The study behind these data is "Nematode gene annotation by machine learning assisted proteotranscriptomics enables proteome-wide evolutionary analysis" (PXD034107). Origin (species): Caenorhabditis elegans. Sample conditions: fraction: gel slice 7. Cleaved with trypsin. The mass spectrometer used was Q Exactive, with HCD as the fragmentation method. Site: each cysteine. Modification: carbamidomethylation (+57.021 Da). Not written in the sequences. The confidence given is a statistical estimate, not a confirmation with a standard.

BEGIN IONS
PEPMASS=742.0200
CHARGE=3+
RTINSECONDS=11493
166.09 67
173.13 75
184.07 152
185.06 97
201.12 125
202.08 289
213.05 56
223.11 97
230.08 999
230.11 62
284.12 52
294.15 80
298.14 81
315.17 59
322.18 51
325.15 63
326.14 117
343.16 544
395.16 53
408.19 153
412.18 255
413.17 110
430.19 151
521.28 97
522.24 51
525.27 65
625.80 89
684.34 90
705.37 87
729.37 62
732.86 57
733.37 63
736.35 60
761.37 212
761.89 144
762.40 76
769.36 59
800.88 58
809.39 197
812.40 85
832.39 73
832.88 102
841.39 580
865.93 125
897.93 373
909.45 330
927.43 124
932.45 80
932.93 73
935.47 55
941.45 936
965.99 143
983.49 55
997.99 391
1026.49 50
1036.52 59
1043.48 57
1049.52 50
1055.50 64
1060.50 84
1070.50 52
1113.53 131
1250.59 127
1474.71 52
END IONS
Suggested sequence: NDLSICGTLHSVDQYLNM[Oxidation]K 99%
Molecular formula: C93H150N26O33S2
Monoisotopic mass: 2223.0300 Da
Precursor error: +3.7 ppm
Intensity explained: 82%
Cleavages seen: 16 of 18
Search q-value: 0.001
Protein: U6 snRNA-associated Sm-like protein LSm2 (gut-2, P92022)
Protein positions: 21-39
Protein's organism: Caenorhabditis elegans
Fragment annotation: 173.13: internal LS-CO, 201.12: internal LS, 202.08: a2, 213.05: b2-NH3, 230.08: b2, 294.15: y2, 315.17: a3, 325.15: b3-H2O, 326.14: b3-NH3, 343.16: b3, 408.19: y3, 412.18: b4-H2O, 413.17: b4-NH3, 430.19: b4, 521.28: y4, 525.27: b5-H2O, 625.80: y10++, 684.34: y5, 729.37: y13-CH4SO++, 732.86: y12++, 733.37: y12++ isotope, 736.35: precursor-NH3+++, 761.37: y13++, 809.39: y14-CH4SO++, 812.40: y6, 832.39: y14-H2O++, 832.88: y14-NH3++, 841.39: y14++, 865.93: y15-CH4SO++, 897.93: y15++, 909.45: y16-CH4SO++, 927.43: y7, 932.93: y16-NH3++, 941.45: y16++, 965.99: y17-CH4SO++, 997.99: y17++, 1026.49: y8, 1049.52: y9-CH4SO, 1055.50: y18++, 1113.53: y9, 1250.59: y10